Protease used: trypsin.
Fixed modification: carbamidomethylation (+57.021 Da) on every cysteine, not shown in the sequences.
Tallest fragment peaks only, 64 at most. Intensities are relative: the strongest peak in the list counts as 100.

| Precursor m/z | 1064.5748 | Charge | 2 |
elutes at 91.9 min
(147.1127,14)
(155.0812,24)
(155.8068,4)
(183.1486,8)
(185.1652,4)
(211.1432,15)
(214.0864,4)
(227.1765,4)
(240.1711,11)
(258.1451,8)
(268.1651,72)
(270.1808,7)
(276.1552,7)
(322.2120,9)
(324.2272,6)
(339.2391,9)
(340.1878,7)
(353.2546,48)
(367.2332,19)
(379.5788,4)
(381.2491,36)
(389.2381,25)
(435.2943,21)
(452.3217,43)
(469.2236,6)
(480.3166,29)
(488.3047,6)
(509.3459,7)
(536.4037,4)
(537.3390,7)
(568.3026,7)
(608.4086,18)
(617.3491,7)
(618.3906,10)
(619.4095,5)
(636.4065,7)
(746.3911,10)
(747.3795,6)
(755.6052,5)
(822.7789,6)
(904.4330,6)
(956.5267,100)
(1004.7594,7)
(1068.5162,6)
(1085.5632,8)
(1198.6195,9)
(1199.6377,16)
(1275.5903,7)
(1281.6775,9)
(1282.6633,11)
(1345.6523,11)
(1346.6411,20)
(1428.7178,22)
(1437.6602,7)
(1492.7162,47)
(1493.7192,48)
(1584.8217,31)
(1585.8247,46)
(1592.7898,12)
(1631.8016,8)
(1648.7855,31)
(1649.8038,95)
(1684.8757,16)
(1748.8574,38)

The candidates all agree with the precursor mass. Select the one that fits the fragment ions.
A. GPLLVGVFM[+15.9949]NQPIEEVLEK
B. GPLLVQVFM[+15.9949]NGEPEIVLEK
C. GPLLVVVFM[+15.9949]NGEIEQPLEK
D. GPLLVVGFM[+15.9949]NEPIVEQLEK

Option A: GPLLVGVFM[+15.9949]NQPIEEVLEK.

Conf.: 99%
Ions assigned: 147.1127: y1, 155.0812: b2, 240.1711: a3, 258.1451: y2-H2O, 268.1651: b3, 270.1808: int LVG, 276.1552: y2, 324.2272: int PLL, 340.1878: int PIE, 353.2546: a4, 381.2491: b4, 389.2381: y3, 452.3217: a5, 480.3166: b5, 488.3047: y4, 509.3459: a6, 537.3390: b6, 608.4086: a7, 617.3491: y5, 618.3906: b7-H2O, 636.4065: b7, 746.3911: y6, 956.5267: y8, 1198.6195: y10, 1345.6523: y11, 1584.8217: y14-CH4SO, 1585.8247: y14-CH4SO iso1, 1631.8016: y14-NH3